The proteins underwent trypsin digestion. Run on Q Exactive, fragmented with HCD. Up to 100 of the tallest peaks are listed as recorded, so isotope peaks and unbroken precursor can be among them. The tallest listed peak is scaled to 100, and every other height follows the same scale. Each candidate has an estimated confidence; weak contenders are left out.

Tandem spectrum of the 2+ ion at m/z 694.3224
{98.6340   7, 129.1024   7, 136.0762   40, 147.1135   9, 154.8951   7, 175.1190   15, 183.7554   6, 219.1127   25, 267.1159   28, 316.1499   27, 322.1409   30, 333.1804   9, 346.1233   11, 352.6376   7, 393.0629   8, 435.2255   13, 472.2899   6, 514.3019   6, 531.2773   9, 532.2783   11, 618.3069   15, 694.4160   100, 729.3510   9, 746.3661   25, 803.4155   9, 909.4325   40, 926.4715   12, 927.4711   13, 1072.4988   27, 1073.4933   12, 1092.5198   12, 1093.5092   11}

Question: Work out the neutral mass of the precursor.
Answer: Taking the proton mass 1.00728 off the m/z and then multiplying by 2 gives 1386.630 Da.

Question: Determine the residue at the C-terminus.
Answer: Residue: lysine (K).

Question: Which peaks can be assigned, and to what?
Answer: y1 +K at 147.11; y3 +GE at 333.18; y5 +PT at 531.28; y6 +S at 618.31; y7 +Q at 746.37; y8 +Y at 909.43; y9 +Y at 1072.50; b3 +SDI at 316.15; y1-H2O at 129.10; y7-NH3 at 729.35; Imm-Y at 136.08; y9 iso1 at 1073.49

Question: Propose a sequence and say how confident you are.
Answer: {"SDIYYQSPTGEK": 0.99}

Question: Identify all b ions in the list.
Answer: b3.

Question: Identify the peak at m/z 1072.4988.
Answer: That peak, m/z 1072.4988, is y9: the last 9 residues (YYQSPTGEK), charge 1+.